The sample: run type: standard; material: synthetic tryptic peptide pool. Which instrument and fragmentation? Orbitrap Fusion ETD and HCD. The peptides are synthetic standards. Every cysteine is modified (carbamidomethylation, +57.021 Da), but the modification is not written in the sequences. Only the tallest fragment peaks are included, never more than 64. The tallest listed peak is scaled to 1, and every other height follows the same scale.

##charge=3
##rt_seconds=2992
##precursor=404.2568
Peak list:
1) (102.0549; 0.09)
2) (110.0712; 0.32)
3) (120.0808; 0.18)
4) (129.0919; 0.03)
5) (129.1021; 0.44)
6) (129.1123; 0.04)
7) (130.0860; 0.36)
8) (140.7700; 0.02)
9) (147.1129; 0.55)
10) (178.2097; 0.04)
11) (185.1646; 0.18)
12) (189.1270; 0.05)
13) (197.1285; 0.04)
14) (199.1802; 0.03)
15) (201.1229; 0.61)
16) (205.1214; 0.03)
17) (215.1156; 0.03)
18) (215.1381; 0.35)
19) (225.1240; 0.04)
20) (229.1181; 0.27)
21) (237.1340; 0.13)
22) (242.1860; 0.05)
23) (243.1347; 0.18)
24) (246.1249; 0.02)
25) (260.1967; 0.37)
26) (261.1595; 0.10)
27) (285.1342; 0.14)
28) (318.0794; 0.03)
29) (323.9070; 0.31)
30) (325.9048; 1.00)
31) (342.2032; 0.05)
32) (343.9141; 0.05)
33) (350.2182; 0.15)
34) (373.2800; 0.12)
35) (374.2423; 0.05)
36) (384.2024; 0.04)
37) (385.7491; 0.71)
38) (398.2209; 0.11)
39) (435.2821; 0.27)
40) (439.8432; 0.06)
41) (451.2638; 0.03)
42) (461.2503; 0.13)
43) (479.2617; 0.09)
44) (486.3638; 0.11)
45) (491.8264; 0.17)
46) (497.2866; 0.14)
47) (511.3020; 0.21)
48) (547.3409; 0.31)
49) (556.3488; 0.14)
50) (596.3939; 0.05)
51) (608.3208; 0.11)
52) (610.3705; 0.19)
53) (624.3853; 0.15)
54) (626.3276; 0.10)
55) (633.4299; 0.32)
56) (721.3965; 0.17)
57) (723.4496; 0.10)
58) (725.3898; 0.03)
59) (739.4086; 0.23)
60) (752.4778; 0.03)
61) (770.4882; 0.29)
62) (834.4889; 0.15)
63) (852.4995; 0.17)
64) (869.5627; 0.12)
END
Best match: VELVHFLLLK
Estimated probability: 0.99
Mods: none | Calculated monoisotopic mass: 1209.7485 Da | Error: +0.0 ppm | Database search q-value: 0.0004 | Observed mass: 1209.749 Da | Termini: one end was not made by the enzyme | Order not fixed by the main ion series: none
Assigned peaks: 102.0549 Imm-E; 110.0712 Imm-H; 120.0808 Imm-F; 129.1021 y1-H2O; 130.0860 y1-NH3; 147.1129 y1; 201.1229 a2; 215.1381 int EL-CO; 225.1240 int EL-H2O; 229.1181 b2; 237.1340 int VH; 242.1860 y2-H2O; 243.1347 int EL; 260.1967 y2; 261.1595 int FL; 285.1342 int HF; 342.2032 b3; 350.2182 int LVH; 373.2800 y3; 374.2423 int FLL; 384.2024 int VHF; 385.7491 y6++; 398.2209 int HFL; 435.2821 y7++; 479.2617 int ELVH; 486.3638 y4; 491.8264 y8++; 497.2866 int LVHF; 511.3020 int HFLL; 547.3409 y9-H2O++; 556.3488 y9++; 633.4299 y5; 725.3898 b6; 770.4882 y6; 869.5627 y7